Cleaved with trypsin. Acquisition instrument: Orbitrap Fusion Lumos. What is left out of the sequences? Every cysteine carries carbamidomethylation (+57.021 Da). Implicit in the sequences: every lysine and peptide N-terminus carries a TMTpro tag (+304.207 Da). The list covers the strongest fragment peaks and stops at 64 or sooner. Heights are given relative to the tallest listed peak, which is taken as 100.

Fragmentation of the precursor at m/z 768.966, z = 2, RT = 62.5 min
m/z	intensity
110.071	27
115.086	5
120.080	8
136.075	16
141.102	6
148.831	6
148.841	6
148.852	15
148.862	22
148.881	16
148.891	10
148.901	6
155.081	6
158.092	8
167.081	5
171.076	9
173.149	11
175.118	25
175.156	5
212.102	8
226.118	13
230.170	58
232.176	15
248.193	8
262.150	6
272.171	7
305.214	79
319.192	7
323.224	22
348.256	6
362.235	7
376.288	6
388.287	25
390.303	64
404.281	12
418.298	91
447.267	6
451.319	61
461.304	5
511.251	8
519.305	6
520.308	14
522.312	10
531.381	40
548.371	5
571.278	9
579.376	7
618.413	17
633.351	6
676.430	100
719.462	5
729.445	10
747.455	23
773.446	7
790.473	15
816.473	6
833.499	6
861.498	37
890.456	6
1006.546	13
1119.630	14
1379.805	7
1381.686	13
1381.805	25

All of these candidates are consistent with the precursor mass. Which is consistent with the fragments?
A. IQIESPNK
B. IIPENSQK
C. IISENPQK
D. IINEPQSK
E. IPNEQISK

IISENPQK, listed as C. In terms of matched b and y ions, the counts are 3 for A, 6 for B, 11 for C, 5 for D and 3 for E.

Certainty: high
Fragment ions: 451.319 (y1), 579.376 (y2), 676.430 (y3), 790.473 (y4), 1006.546 (y6), 1119.630 (y7), 418.298 (b1), 531.381 (b2), 618.413 (b3), 747.455 (b4), 861.498 (b5), 773.446 (y4-NH3), 729.445 (b4-H2O), 390.303 (a1), 719.462 (a4), 833.499 (a5), 212.102 (int NP), 226.118 (int PQ), 305.214 (tag ion)